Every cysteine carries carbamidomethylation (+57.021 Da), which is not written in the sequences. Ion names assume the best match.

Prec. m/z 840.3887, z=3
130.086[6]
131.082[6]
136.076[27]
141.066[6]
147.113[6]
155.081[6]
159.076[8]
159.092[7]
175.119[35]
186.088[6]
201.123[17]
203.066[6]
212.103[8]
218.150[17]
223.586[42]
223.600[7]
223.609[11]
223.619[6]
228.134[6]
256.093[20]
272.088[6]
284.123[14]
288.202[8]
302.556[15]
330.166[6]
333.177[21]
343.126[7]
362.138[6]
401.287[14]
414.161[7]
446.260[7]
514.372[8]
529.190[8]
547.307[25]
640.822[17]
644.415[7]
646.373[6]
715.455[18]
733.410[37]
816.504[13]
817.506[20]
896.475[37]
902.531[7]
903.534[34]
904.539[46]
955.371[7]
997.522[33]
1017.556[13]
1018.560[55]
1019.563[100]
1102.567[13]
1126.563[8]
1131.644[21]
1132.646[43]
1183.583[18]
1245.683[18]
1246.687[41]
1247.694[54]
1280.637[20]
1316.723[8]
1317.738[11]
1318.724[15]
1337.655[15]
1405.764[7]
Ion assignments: 130.086 = y1-NH3; 136.076 = immonium Y; 147.113 = y1; 201.123 = b2; 212.103 = internal GPG; 218.150 = y2; 284.123 = internal PGE; 330.166 = internal TLD; 333.177 = y3; 446.260 = y4; 547.307 = y5; 640.822 = y12++; 646.373 = y6; 733.410 = y7; 896.475 = y8; 955.371 = b8; 997.522 = y9; 1126.563 = y10; 1183.583 = y11; 1280.637 = y12; 1337.655 = y13
ID: ISMSEEDYLNGPGETYSVTLDAK
Confidence in the match: near certain, 99%
Other contenders: -
PTMs: none | Calculated monoisotopic mass: 2518.1421 Da | Bonds covered: 15 of 22 | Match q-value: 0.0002 | Protein: Plastocyanin (KK1_019397, A0A151TCL1) | Residues: 120-142 | Species: Cajanus cajan | Observed mass: 2518.144 Da | Order taken from the database: I1-S2, M3-Y8, L9-N10

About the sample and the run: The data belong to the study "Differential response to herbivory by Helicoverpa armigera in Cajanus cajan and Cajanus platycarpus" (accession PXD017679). Sample from Cajanus cajan. Enzyme used for proteolysis: trypsin. Instrument used: Q Exactive HF.